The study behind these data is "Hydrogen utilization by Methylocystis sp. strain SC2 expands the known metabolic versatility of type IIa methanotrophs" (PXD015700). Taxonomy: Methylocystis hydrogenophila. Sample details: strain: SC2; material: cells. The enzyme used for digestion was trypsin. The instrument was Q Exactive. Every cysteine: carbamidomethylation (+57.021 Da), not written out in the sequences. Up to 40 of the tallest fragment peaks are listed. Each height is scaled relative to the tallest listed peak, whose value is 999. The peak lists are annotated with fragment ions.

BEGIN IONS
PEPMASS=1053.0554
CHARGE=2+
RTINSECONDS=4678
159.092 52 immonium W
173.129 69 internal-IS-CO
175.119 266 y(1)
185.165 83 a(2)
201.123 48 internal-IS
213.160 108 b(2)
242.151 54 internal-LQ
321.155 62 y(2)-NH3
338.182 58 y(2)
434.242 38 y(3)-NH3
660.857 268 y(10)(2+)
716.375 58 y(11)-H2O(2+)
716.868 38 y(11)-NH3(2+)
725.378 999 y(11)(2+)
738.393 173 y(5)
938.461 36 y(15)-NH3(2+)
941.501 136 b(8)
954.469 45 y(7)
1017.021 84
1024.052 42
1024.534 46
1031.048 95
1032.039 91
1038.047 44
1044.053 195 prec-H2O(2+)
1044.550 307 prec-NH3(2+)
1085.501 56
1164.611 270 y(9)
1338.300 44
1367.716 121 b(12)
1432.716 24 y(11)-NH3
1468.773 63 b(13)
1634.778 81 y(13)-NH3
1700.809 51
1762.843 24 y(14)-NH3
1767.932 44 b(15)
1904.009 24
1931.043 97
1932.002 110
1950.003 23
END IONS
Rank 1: LVLQSDERPISETWLYR (confidence 0.99)
Modifications: none | Molecular formula: C95H149N25O29 | Calculated mass: 2104.0953 Da | Mass error: +0.4 ppm | Order not fixed by the main ion series: L1-V2, L3-D6, P9-I10, S11-E12, W14-L15